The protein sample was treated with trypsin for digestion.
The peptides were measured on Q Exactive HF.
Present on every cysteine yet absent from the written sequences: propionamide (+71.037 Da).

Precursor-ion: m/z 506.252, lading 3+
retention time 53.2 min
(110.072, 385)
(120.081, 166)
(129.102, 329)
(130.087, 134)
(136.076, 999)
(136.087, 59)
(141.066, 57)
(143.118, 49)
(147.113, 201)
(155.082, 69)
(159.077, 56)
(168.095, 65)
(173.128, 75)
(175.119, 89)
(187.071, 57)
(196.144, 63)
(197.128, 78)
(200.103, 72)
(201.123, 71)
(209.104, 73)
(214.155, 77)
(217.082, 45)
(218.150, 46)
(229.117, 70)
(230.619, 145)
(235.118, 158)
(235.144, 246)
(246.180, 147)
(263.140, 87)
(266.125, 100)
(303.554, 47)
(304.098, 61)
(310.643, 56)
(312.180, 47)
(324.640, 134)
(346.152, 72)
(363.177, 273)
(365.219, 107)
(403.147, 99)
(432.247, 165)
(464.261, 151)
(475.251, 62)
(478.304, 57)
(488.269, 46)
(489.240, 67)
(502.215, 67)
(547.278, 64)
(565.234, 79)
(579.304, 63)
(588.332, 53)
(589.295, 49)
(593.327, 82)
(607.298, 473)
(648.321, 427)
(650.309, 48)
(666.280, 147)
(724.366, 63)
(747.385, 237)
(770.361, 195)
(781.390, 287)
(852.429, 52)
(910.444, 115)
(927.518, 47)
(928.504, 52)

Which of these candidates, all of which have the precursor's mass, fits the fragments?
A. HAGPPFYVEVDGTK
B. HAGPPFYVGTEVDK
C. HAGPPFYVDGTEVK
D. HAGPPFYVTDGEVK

(D)
Tally of matched b and y ions: 10 for A, 10 for B, 11 for C and 13 for D.

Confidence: almost certain, 99%
Peaks accounted for:
110.072 Imm-H
120.081 Imm-F
129.102 y1-H2O
130.087 y1-NH3
136.076 Imm-Y
147.113 y1
155.082 int. GP
159.077 int. GE-CO
173.128 int. VT-CO
187.071 int. GE
201.123 int. VT
209.104 b2
217.082 int. TD
229.117 int. EV
230.619 b5^2
235.144 int. YV-CO
246.180 y2
263.140 int. YV
266.125 b3
363.177 b4
403.147 int. TDGE
432.247 y4
547.278 y5
579.304 a6
589.295 b6-H2O
607.298 b6
648.321 y6
747.385 y7
770.361 b7
910.444 y8
Probably co-isolated: HPESNTAGMDIFAK/3 at m/z 506.57, with y2 218.150, b2 235.118, y3 365.219, y4 478.304, b5 565.234, y5 593.327, b6 666.280, y6 724.366, y7 781.390, y8 852.429